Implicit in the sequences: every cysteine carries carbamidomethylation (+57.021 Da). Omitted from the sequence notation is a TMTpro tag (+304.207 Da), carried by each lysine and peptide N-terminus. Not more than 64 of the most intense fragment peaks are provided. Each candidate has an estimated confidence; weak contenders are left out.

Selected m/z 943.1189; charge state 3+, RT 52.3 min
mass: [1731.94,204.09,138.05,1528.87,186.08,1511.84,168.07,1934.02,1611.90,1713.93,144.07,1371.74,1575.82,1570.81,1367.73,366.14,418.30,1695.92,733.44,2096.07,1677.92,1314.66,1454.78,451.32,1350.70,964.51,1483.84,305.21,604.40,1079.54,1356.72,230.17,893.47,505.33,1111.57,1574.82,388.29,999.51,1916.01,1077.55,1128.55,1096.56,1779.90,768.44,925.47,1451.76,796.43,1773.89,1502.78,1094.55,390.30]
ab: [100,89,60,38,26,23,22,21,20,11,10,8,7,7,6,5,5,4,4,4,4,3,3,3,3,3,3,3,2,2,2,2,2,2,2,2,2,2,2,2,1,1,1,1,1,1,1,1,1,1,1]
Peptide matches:
1. LSVECAN[+1298.4760]K | 0.90
Modified residues: an N-glycan of composition HexNAc4Hex3 on N7 | Theoretical neutral mass: 2826.3336 Da | Precursor mass error: +0.5 ppm | Bonds covered: 7 of 7 | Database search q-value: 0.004 | Protein match: Synaptophysin (Syp, P07825) | Order not shown by the fragments: none
Peak assignments: HexNAc fragment (138.05), HexNAc fragment (144.07), HexNAc-2H2O (168.07), HexNAc-H2O (186.08), HexNAc (204.09), tag ion (305.21), HexHexNAc (366.14), a1 (390.30), b1 (418.30), y1 (451.32), b2 (505.33), b3 (604.40), b4 (733.44), y4 (796.43), b5 (893.47), y5 (925.47), b6 (964.51), y7-NH3 (1094.55), y7 (1111.57), Y0 (1528.87), Y1 (1731.94)

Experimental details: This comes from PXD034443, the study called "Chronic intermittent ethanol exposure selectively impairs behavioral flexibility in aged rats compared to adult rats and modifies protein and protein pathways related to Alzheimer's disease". Organism(s): Rattus norvegicus. Recorded for this sample: material: hippocampus; time: young adult (8 weeks old at start); tmt mix: ethanol gavage and water gavage rats; fraction: 3. The peptides come from proteins digested with trypsin. The instrument was Q Exactive HF.